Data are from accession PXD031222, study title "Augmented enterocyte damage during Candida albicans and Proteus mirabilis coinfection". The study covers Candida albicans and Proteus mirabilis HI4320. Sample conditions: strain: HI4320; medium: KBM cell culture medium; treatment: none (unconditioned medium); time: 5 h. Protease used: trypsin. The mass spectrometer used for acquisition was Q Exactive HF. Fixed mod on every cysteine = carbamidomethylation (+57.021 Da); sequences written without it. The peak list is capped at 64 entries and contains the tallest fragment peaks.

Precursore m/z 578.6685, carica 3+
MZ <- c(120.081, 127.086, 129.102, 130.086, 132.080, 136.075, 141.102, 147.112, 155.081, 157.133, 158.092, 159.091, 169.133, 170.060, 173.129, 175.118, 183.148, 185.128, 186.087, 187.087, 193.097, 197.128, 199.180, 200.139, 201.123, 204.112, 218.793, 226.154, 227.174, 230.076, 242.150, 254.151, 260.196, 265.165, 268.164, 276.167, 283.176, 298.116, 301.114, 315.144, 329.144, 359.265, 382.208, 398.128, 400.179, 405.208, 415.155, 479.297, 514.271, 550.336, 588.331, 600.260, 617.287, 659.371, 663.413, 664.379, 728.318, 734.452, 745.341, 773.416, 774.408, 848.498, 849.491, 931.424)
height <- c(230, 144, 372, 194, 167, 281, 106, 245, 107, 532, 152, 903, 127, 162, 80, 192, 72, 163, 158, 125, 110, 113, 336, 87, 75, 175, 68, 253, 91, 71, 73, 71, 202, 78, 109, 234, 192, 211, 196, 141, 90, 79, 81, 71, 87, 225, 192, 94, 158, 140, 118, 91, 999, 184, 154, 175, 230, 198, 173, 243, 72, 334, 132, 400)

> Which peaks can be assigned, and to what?
  147.112 y1 +K
  260.196 y2 +I
  359.265 y3 +V
  588.331 y5 +ND
  659.371 y6 +A
  773.416 y7 +N
  185.128 b2 +AL
  242.150 b3 +G
  663.413 b7
  734.452 b8 +A
  848.498 b9 +N
  129.102 y1-H2O
  130.086 y1-NH3
  157.133 a2
  268.164 int. LGP
  283.176 int. GPK
  301.114 int. AND
  329.144 int. NDV
  382.208 int. PVAN
  400.179 int. ANDV
  415.155 int. NAND

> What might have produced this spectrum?
* ALGPKPVANINANDVIK - 99%
Likely interfering peptide: LLWQPDETR (2+), giving y1 175.118, b2 227.174, y2 276.167, y3 405.208, y5 617.287, y6 745.341, y7 931.424